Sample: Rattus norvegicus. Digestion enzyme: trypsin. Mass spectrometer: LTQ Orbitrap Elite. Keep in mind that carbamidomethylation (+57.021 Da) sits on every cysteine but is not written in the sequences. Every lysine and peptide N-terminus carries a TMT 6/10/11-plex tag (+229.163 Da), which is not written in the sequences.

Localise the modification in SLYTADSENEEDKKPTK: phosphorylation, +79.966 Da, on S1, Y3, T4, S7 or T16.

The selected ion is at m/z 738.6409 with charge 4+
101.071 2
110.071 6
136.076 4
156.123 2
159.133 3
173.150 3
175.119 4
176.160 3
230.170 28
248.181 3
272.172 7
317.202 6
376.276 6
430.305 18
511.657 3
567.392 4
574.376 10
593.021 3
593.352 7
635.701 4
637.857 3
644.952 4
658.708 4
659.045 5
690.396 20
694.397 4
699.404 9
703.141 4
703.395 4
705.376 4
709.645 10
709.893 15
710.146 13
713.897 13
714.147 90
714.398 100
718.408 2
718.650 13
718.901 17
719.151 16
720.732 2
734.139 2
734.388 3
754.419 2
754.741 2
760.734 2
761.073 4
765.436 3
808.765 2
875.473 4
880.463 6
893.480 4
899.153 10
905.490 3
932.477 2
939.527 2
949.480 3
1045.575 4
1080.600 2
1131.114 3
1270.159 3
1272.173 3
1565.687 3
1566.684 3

The evidence from b4 at 694.397, b5 at 765.436 and b6 at 880.463 fits S7 and not T4. Evidence: b3 at 593.352, b4 at 694.397 and b6 at 880.463. Fits S7. Does not fit Y3. The modification must be on S7, not on S1, to fit b1 at 317.202, b3 at 593.352 and b6 at 880.463. The location is S7: SLYTADS(ph)ENEEDKKPTK.

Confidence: 0.99
Assigned peaks:
714.398	p-H3PO4^4 13C
714.147	p-H3PO4^4
230.170	cleaved tag
430.305	y5^3
574.376	y3
593.352	b3
317.202	b1
376.276	y1
880.463	b6
694.397	b4
635.701	y10^3
644.952	y5^2
136.076	Y immonium
765.436	b5
1566.684	b12-H3PO4 13C
949.480	b7-H3PO4
511.657	y7^3
1565.687	b12-H3PO4
734.388	p-NH3^4
1131.114	y14-H3PO4^2
1080.600	y13-H3PO4^2
734.139	p-H2O^4